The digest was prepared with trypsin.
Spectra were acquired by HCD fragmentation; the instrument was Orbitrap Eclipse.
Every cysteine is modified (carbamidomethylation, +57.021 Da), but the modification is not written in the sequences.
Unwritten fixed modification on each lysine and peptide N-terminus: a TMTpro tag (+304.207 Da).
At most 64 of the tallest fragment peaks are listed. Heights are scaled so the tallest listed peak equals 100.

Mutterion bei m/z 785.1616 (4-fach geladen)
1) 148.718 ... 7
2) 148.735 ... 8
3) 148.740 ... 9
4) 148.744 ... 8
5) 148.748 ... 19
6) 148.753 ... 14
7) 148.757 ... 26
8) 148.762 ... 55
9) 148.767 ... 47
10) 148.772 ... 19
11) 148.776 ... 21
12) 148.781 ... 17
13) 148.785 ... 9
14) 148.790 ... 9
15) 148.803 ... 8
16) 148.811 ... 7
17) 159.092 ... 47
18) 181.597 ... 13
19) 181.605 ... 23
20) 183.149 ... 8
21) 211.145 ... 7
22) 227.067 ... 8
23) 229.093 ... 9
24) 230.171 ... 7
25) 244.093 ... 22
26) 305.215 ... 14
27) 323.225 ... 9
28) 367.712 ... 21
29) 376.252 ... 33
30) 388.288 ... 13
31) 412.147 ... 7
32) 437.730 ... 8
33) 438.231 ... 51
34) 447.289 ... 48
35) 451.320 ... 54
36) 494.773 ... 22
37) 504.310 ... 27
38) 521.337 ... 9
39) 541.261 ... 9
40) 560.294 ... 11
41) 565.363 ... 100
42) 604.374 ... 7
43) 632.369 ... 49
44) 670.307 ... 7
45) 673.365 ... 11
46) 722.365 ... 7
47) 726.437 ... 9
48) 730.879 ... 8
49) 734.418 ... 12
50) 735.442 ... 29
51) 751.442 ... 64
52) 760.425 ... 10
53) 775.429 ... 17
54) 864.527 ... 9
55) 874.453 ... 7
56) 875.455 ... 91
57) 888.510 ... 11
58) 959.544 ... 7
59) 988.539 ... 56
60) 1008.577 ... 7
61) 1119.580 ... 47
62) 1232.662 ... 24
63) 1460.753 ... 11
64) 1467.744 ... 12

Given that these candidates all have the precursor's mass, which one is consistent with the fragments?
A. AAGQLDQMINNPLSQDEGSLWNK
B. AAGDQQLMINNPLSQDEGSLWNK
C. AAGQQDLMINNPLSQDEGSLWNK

Best fit: C
b and y ions with a match: 14 for A, 14 for B and 16 for C.

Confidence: very high, 99%
Annotation: 451.320 y1 +K, 565.363 y2 +N, 751.442 y3 +W, 864.527 y4 +L, 1008.577 y6 +GS, 1467.744 y10, 376.252 b1 +A, 447.289 b2 +A, 504.310 b3 +G, 632.369 b4 +Q, 760.425 b5 +Q, 875.455 b6 +D, 988.539 b7 +L, 1119.580 b8 +M, 1232.662 b9 +I, 1460.753 b11 +NN, 734.418 y3-NH3, 367.712 y3-NH3++, 604.374 a4, 183.149 int. PL-CO, 211.145 int. PL, 229.093 int. NN, 244.093 int. QD, 541.261 int. PLSQD, 670.307 int. PLSQDE, 159.092 immonium W, 305.215 tag ion